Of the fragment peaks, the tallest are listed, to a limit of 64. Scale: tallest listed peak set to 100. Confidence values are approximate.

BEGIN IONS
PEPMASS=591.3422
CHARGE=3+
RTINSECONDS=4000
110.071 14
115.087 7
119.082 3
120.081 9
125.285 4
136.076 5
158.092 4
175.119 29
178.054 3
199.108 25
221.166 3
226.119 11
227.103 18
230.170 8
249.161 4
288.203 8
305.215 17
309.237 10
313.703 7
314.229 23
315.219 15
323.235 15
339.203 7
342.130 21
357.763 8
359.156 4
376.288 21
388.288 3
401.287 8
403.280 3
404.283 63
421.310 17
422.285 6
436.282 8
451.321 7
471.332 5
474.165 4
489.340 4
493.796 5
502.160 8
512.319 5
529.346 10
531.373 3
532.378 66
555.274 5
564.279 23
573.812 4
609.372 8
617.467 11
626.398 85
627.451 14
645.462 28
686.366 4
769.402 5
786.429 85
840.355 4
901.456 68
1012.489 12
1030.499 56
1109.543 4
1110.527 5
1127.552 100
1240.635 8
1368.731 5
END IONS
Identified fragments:
175.12: y1
288.20: y2
401.29: y3
529.35: y4
626.40: y5
313.70: y5^2
786.43: y6
901.46: y7
1030.50: y8
1127.55: y9
564.28: y9^2
1240.64: y10
532.38: b2
645.46: b3
323.24: b3^2
436.28: b5^2
493.80: b6^2
573.81: b7^2
686.37: b9^2
158.09: y1-NH3
512.32: y4-NH3
609.37: y5-NH3
769.40: y6-NH3
1012.49: y8-H2O
1109.54: y9-H2O
1110.53: y9-NH3
555.27: y9-H2O^2
627.45: b3-H2O
314.23: b3-H2O^2
617.47: a3
199.11: internal PE-CO
226.12: internal PQ
227.10: internal PE
339.20: internal PQL
342.13: internal PED
502.16: internal PEDC(cam)
305.22: intact tag
Rank 1: VK(tmtpro)LPEDC(cam)PQLLR
Confidence: confident
PTMs: a TMTpro tag on K2 and carbamidomethylation on C7
Chemical formula: C72[13C]7H135N19[15N]2O22S
Monoisotopic mass: 1770.9987 Da
Error: +3.4 ppm
Backbone bonds with an ion: 10 of 11
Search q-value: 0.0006
Protein match: Plexin-A4 (Plxna4, Q80UG2)
Position in protein: 694-705
Measured neutral mass: 1771.005 Da

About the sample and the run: Species in the dataset: Acyrthosiphon pisum and Mus musculus. The sample: material: tissue membrane protein fraction (pooled TMT mix of six tissues); tmt channels: kidney, heart, brain, liver, brown adipose tissue, white adipose tissue (2 replicates each), tissue mixture; extract: SDC-ACE enriched de-palmitoylated peptides; method: TMTpro labelling, high pH RP fractionation, Orbitrap Exploris 480, HCD; fraction: high pH fraction 04. Proteolysis: trypsin. The peptide ions were fragmented by HCD.